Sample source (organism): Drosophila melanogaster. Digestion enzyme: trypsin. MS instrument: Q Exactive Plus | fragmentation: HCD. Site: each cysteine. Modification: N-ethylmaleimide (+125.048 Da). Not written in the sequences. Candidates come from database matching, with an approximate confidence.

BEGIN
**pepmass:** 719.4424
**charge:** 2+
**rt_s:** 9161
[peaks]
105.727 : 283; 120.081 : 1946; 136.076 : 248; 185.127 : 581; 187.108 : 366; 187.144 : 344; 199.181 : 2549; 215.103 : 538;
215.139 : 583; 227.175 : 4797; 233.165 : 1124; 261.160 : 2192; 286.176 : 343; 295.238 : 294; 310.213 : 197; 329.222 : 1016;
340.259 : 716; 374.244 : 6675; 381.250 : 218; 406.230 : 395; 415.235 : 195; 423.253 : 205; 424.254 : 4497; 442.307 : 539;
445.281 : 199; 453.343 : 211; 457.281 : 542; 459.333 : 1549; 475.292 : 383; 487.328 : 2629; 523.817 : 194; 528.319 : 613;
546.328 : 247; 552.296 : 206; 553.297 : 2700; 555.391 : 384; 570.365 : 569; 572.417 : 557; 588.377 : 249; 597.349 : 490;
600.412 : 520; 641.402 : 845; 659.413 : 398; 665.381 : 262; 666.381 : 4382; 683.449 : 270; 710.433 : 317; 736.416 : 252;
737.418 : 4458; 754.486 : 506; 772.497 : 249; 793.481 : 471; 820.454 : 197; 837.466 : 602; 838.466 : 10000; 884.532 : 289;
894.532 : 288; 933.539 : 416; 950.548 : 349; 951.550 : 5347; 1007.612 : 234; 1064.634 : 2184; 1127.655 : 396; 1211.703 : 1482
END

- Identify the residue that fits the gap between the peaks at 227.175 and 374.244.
  The spacing of 147.069 matches phenylalanine (F), whose residue mass is 147.068.

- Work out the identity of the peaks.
  185.127: y1 +R(+10.01) | 424.254: y4 +PAA | 553.297: y5 +E | 666.381: y6 +L | 737.418: y7 +A | 838.466: y8 +T | 951.550: y9 +L | 1064.634: y10 +L | 1211.703: y11 +F | 227.175: b2 +LL | 374.244: b3 +F | 487.328: b4 +L | 600.412: b5 +L | 772.497: b7 +TA | 820.454: y8-H2O | 933.539: y9-H2O | 523.817: y10-H2O^2 | 597.349: y11-H2O^2 | 683.449: b6-H2O | 754.486: b7-H2O | 199.181: a2 | 459.333: a4 | 572.417: a5 | 710.433: parent-H2O^2 | 187.144: int. LT-CO | 215.139: int. LT | 233.165: int. LF-CO | 261.160: int. LF | 286.176: int. LTA | 475.292: int. FLLT | 120.081: F immonium

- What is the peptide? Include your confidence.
  1. LLFLLTALEPAAR(+10.01), confident

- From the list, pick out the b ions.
  b2, b3, b4, b5 and b7.

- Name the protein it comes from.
  Chaperone Ric-8 (ric8a, Q9W358), residues 183 to 195.

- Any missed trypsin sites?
  There are none.

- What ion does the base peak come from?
  m/z 838.466 is labelled y8, which refers to the last 8 residues (TALEPAAR), charge 1+.